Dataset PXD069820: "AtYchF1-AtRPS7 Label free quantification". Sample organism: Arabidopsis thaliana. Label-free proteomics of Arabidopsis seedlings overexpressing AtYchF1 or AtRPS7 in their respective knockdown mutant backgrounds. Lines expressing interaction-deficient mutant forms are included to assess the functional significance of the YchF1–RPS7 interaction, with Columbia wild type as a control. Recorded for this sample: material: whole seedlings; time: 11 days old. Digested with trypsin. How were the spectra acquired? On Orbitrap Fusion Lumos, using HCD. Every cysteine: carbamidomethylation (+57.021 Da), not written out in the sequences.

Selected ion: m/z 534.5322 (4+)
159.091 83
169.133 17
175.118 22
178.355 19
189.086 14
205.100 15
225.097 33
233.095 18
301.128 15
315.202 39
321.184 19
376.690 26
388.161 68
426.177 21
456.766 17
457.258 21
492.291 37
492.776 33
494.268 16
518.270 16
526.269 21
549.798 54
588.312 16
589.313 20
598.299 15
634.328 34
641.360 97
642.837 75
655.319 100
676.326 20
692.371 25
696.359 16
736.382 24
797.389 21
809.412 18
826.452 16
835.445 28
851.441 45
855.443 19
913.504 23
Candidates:
* SHYPLGPVWNASGKPASAPAK | 0.99
Modifications: none | Molecular formula: C98H147N27O27 | Monoisotopic mass: 2134.0960 Da | Share of listed intensity explained: 66% | Backbone bonds with an ion: 11 of 20 | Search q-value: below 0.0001
Fragment ions: 159.091 is W immonium, 225.097 is b2+, 301.128 is internal-HY, 315.202 is y3+, 321.184 is y7++, 376.690 is b7++, 388.161 is b3+, 457.258 is y10++, 492.776 is y11++, 494.268 is y15+++, 549.798 is y12++, 598.299 is b5+, 634.328 is y13-NH3++, 641.360 is y7+, 642.837 is y13++, 655.319 is b6+, 692.371 is y14++, 851.441 is b8+, 913.504 is y10+